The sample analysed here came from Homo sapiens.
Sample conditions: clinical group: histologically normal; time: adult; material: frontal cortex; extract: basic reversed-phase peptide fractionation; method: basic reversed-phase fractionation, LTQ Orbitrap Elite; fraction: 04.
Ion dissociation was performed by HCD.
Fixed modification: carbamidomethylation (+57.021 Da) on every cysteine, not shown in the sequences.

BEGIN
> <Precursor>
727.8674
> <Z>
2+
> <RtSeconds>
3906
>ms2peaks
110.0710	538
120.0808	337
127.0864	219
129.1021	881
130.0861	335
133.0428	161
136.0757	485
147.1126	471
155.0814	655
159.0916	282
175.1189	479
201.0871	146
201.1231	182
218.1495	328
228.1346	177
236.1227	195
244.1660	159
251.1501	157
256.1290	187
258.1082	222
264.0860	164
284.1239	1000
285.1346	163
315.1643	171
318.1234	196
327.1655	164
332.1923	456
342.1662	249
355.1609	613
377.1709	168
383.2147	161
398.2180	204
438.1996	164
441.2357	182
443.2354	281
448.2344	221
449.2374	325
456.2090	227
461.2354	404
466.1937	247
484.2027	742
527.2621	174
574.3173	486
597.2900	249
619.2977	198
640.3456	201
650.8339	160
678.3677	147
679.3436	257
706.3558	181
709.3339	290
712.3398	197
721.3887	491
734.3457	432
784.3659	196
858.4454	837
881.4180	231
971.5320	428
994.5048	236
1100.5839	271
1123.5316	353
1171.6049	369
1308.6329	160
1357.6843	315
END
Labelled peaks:
110.0710 → immonium H
120.0808 → immonium F
127.0864 → a2
129.1021 → y1-H2O
130.0861 → y1-NH3
147.1126 → y1
155.0814 → b2
201.0871 → int. EA
201.1231 → y2-NH3
218.1495 → y2
251.1501 → int. IH
256.1290 → a3
258.1082 → int. GEA
284.1239 → b3
285.1346 → int. HF
315.1643 → y3-NH3
327.1655 → a4
332.1923 → y3
355.1609 → b4
398.2180 → int. IHF
456.2090 → a5
461.2354 → y4
466.1937 → b5-H2O
484.2027 → b5
527.2621 → int. EIHF
574.3173 → y5
597.2900 → b6
619.2977 → b11++
650.8339 → y11++
679.3436 → y12++
706.3558 → a7
721.3887 → y6
734.3457 → b7
858.4454 → y7
881.4180 → b8
971.5320 → y8
994.5048 → b9
1100.5839 → y9
1123.5316 → b10
1171.6049 → y10
1308.6329 → b12
1357.6843 → y12
Best hit: PGEAEIHFLENAK [almost certain]
Formula: C65H99N17O21; Calculated monoisotopic mass: 1453.7201 Da; Matched intensity: 75%; Taxon: Homo sapiens; Measured neutral mass: 1453.720 Da